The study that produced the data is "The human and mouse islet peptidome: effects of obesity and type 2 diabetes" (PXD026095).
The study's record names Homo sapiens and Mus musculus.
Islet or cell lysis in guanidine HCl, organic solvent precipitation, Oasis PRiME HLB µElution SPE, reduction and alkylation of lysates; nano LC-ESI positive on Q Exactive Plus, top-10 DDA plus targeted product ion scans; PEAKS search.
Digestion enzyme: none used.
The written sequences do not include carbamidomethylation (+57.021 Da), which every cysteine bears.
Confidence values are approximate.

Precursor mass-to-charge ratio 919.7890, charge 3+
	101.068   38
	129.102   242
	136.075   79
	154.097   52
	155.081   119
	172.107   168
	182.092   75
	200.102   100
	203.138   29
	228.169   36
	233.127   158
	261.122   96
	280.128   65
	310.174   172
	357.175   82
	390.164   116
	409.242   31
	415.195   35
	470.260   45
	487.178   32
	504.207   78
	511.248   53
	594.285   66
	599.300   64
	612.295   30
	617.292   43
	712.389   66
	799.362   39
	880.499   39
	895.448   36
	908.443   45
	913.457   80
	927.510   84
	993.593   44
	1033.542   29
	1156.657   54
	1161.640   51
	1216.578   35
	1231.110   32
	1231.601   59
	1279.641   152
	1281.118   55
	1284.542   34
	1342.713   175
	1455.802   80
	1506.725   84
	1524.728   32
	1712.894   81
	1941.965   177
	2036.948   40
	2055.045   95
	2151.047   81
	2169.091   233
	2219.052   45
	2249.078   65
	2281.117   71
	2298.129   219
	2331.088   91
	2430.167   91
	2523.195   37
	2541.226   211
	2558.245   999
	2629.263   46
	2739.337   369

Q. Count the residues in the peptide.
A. Residue count: 23.

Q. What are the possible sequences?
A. QAPYENLNDQELGEYLARMLVKY
Match confidence: high, 99%

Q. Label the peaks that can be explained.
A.
mz,ion
101.068,Q immonium
136.075,Y immonium
172.107,a2
182.092,b2-H2O
200.102,b2
228.169,internal VK
233.127,internal PY-CO
261.122,internal PY
280.128,b3-NH3
310.174,y2
357.175,internal ENL
390.164,internal PYE
409.242,y3
487.178,internal NDQE
504.207,internal PYEN
617.292,internal PYENL
799.362,b7-NH3
880.499,y7
993.593,y8
1156.657,y9
1231.110,y20++
1231.601,y20++ 13C
1284.542,b11-H2O
1342.713,y11
1455.802,y12
1712.894,y14
1941.965,y16
2055.045,y17
2169.091,y18
2281.117,y19-NH3
2298.129,y19
2331.088,b20-H2O
2430.167,b21-H2O
2541.226,y21-NH3
2558.245,y21
2629.263,y22

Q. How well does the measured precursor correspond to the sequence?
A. Calc. m/z 919.7899, error -1.0 ppm.

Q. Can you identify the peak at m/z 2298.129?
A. What appears at m/z 2298.129 is y19, namely the last 19 residues (ENLNDQELGEYLARMLVKY), charge 1+.